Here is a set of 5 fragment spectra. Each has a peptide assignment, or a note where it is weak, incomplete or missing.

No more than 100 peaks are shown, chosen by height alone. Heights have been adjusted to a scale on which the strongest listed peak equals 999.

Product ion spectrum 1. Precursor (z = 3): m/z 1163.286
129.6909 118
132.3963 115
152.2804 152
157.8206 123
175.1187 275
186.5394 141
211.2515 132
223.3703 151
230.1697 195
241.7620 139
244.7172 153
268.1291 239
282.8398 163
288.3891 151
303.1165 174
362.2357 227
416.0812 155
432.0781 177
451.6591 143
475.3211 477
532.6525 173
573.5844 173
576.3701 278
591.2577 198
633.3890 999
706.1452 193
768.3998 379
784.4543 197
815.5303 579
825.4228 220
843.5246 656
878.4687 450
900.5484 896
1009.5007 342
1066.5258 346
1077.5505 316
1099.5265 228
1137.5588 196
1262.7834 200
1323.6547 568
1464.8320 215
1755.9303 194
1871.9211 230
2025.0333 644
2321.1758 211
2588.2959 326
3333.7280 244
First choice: [TMTpro]-GLTGPIGPP[Oxidation]GPAGAPGDK[TMTpro]GEAGPSGPP[Oxidation]GPTGAR (60%)
Neutral mass: 3486.836 Da
Fragment annotation: y1 (175.1187), GPP[Oxidation] internal (268.1291), b1 (362.2357), b2 (475.3211), b3 (576.3701), b4 (633.3890), y8 (768.3998), a6 (815.5303), y9 (825.4228), b6 (843.5246), y16^2+ (878.4687), b7 (900.5484), y11 (1009.5007), y12 (1066.5258), y13 (1137.5588), y16 (1755.9303), y19 (2025.0333), y23 (2321.1758), y26 (2588.2959)

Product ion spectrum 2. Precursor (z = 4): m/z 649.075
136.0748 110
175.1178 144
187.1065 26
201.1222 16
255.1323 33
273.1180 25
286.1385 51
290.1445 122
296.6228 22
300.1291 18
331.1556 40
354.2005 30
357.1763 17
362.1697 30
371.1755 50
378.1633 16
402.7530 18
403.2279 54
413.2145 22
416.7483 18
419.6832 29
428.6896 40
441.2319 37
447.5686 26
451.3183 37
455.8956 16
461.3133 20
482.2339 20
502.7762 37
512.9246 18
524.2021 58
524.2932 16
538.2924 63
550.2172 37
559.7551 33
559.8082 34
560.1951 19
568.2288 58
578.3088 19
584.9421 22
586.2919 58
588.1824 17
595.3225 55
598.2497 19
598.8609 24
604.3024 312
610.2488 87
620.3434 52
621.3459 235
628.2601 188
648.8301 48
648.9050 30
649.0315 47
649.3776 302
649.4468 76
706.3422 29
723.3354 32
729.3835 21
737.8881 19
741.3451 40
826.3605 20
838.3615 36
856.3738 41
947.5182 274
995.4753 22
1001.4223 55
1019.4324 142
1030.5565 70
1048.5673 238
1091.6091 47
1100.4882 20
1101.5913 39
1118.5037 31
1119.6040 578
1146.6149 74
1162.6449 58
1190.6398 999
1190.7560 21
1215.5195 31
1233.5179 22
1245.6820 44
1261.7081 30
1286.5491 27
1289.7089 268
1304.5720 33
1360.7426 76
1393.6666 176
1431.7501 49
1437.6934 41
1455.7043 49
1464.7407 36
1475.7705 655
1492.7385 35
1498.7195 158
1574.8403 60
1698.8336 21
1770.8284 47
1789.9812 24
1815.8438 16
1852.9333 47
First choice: unassigned
Neutral mass: 2592.271 Da

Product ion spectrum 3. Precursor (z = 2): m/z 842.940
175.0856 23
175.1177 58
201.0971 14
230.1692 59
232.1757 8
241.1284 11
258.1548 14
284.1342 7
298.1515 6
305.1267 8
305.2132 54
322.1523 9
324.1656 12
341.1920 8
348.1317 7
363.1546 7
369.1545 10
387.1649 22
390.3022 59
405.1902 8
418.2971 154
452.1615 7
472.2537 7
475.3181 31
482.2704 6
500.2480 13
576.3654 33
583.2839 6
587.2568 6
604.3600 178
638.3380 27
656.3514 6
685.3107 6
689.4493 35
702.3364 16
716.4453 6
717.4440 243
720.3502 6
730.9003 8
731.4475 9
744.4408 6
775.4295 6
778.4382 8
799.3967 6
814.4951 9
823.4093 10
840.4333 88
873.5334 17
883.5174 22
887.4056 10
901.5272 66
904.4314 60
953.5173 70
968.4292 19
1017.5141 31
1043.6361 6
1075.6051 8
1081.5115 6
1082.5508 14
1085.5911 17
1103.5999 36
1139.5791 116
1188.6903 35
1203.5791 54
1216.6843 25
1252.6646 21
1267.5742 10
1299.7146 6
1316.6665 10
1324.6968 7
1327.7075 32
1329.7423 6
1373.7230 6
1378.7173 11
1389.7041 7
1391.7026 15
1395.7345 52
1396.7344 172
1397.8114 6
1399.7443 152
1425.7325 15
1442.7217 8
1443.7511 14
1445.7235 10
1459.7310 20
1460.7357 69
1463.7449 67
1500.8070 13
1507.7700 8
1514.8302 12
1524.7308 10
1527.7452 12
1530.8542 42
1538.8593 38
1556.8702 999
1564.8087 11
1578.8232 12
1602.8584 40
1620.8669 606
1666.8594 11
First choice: [TMTpro]-LGELPSW[Dioxidation]IM[Oxidation]MR (35%); [TMTpro]-LGELPSW[Dioxidation]IMM[Oxidation]R (30%); [TMTpro]-LGELPSWIM[Dioxidation]M[Oxidation]R (25%)
From protein: ATP synthase F(0) complex subunit f, mitochondrial (Atp5mf, P56135) | Neutral mass: 1683.865 Da
Fragment annotation for the leading candidate: y1 (175.1177), whole tag (305.2132), a1 (390.3022), b1 (418.2971), b2 (475.3181), a3 (576.3654), b3 (604.3600), a4 (689.4493), b4 (717.4440), y5-64 (720.3502), b5 (814.4951), a6 (873.5334), b6-18 (883.5174), b6 (901.5272), y7-64 (904.4314), y7 (968.4292), y8-64 (1017.5141), y8 (1081.5115), y10-64 (1203.5791), y10 (1267.5742)

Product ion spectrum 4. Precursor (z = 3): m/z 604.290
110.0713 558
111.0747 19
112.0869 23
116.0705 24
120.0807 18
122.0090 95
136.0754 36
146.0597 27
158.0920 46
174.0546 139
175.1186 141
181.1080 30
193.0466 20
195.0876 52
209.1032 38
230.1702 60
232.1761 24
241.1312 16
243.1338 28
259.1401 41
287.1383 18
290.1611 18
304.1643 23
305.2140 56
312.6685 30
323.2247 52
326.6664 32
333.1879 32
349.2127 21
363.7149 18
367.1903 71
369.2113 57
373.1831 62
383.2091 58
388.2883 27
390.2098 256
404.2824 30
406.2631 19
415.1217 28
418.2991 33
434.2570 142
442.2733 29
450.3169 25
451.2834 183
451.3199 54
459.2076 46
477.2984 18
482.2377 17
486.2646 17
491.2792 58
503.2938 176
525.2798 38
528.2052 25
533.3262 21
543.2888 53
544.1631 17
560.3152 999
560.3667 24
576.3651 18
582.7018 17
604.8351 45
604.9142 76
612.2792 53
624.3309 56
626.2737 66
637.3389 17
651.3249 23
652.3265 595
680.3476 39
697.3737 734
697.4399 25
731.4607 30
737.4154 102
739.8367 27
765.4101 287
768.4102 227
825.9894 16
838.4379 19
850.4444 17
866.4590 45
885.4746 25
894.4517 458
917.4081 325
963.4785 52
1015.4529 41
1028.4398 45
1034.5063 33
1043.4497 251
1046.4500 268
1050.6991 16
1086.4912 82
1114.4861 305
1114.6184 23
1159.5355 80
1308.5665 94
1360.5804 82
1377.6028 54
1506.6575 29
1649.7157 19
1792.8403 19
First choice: [+304.2071]-EW[+31.9898]IEC[+45.9877]AHGIGGTR (40%)
Neutral mass: 1809.848 Da
Fragment annotation: Imm-H (110.0713), Imm-H 13C (111.0747), Imm-R-17 (112.0869), y1-17 (158.0920), y1 (175.1186), AH-28 internal (181.1080), HG internal (195.0876), AH internal (209.1032), IE internal (243.1338), y2-17 (259.1401), whole tag (305.2140), y3 (333.1879), y4-17 (373.1831), y4 (390.2098), a1 (406.2631), C[+45.9877]AHG internal (415.1217), b1 (434.2570), y9^2+ (459.2076), y5-17 (486.2646), y5 (503.2938), y6-17 (543.2888), y6 (560.3152), a2 (624.3309), b7^2+ (626.2737), b2 (652.3265), y7-17 (680.3476), y7 (697.3737), a3 (737.4154), b10^2+ (739.8367), b3 (765.4101), y8 (768.4102), a4 (866.4590), b4 (894.4517), y9 (917.4081), a5 (1015.4529), y10-18 (1028.4398), b5 (1043.4497), y10 (1046.4500), a6 (1086.4912), b6 (1114.4861), y11 (1159.5355), b8 (1308.5665), y12-17 (1360.5804), y12 (1377.6028)

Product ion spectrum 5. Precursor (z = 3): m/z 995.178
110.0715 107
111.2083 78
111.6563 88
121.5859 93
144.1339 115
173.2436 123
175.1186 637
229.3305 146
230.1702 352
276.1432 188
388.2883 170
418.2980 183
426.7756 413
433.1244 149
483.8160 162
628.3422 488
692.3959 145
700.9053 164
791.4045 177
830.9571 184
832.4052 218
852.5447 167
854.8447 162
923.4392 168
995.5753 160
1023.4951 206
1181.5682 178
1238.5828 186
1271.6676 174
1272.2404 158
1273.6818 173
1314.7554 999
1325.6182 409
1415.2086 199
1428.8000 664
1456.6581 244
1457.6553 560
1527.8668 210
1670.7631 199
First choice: [TMTpro]-K[TMTpro]DLYAN[Deamidated]NVMSGGTTMYPGIADR (85%); [TMTpro]-K[TMTpro]DLYANN[Deamidated]VMSGGTTMYPGIADR (10%)
Elemental formula: C117[13C]14H209N29[15N]4O41S2 | Explained intensity: 52% | From protein: Actin, alpha skeletal muscle (Acta1, P68134) | Neutral mass: 2982.512 Da
Fragment annotation for the leading candidate: y1 (175.1186), b2^2+ (426.7756), y6 (628.3422), y7 (791.4045), b2 (852.5447), y9 (1023.4951), y11 (1181.5682), y12 (1238.5828), b6 (1314.7554), y13 (1325.6182), b7 (1428.8000), y14 (1456.6581), b8 (1527.8668)

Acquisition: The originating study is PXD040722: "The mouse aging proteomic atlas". The specimen is from Mus musculus. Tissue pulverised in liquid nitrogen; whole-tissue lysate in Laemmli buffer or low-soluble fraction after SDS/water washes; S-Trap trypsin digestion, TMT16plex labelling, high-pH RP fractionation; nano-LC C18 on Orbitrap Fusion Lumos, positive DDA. Enzyme: trypsin. The measurements were made on Orbitrap Fusion Lumos.